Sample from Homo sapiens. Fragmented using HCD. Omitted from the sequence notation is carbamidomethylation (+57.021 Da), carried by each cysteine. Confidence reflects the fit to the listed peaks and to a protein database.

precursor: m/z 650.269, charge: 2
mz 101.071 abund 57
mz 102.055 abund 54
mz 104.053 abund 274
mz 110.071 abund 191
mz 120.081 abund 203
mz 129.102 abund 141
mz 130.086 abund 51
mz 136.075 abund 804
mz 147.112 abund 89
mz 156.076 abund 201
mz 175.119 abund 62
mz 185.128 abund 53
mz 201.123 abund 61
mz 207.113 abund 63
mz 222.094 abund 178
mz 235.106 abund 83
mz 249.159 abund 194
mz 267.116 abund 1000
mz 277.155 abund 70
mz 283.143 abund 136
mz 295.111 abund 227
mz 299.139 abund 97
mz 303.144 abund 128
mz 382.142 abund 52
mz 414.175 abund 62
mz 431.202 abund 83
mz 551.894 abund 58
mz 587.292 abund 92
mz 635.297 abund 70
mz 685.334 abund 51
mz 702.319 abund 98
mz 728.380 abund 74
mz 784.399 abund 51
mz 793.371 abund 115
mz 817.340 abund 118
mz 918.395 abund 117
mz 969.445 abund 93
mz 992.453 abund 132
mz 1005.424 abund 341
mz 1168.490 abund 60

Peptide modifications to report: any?
No reportable modification.

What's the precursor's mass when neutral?
It comes to 1298.523 Da, via (m/z − 1.00728) × 2.

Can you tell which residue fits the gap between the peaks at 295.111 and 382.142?
The difference is 87.031, which corresponds to serine (S), residue mass 87.032.

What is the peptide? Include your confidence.
MYSTDDGVQFH - near certain

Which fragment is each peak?
156.076	y1
303.144	y2
431.202	y3
587.292	y5
702.319	y6
817.340	y7
918.395	y8
1005.424	y9
1168.490	y10
295.111	b2
382.142	b3
414.175	y3-NH3
267.116	a2
101.071	imm. Q
104.053	imm. M
110.071	imm. H
120.081	imm. F
136.075	imm. Y

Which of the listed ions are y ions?
y1, y2, y3, y5, y6, y7, y8, y9 and y10.

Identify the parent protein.
116 kDa U5 small nuclear ribonucleoprotein component (EFTUD2, Q15029), residues 481 to 491.

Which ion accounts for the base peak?
The ion a2 gives the peak at m/z 267.116; it corresponds to the first 2 residues (MY), charge 1+, minus CO.

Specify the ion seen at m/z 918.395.
m/z 918.395 corresponds to y8, i.e. the last 8 residues (TDDGVQFH), charge 1+.